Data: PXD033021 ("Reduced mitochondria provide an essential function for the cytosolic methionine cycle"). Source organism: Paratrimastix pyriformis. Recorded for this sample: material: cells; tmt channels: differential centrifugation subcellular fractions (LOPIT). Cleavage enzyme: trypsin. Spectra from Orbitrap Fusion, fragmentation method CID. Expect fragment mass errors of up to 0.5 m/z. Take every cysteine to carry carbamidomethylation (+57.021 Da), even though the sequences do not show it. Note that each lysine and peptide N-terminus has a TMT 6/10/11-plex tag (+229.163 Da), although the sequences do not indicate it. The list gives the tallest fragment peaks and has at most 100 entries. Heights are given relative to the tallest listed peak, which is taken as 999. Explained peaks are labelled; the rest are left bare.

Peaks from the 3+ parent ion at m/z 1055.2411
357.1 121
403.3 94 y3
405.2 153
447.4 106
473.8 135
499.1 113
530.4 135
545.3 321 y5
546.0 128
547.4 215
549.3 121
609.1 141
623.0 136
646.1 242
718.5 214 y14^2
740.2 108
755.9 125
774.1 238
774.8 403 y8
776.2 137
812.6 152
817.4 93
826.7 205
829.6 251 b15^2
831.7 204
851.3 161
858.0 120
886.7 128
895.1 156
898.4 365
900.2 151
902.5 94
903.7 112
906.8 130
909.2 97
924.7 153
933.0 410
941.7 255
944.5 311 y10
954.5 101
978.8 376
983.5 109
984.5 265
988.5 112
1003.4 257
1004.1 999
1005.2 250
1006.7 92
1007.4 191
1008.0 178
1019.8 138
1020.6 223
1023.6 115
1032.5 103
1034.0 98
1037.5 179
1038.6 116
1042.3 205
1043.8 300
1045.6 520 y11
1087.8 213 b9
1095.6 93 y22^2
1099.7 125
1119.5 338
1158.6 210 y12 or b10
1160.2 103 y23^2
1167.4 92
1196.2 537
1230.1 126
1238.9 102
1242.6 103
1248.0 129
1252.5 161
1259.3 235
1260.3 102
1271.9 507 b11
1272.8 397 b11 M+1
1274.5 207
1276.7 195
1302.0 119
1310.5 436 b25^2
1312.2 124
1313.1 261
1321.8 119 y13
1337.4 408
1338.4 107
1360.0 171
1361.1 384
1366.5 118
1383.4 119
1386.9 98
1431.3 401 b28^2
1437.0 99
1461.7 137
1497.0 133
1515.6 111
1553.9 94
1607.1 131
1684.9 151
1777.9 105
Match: SVSTLAGELAIGTEVANYLTGLGATAAVER (very likely)
Formula: C135[13C]4H232N35[15N]O47
Precursor mass error: +1.3 ppm
Share of listed intensity explained: 23%
Bonds covered: 13 of 29
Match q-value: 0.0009
Source protein: Xanthine dehydrogenase (PAPYR_7178, A0ABQ8UI25)
Protein's organism: Paratrimastix pyriformis
Observed mass: 3162.701 Da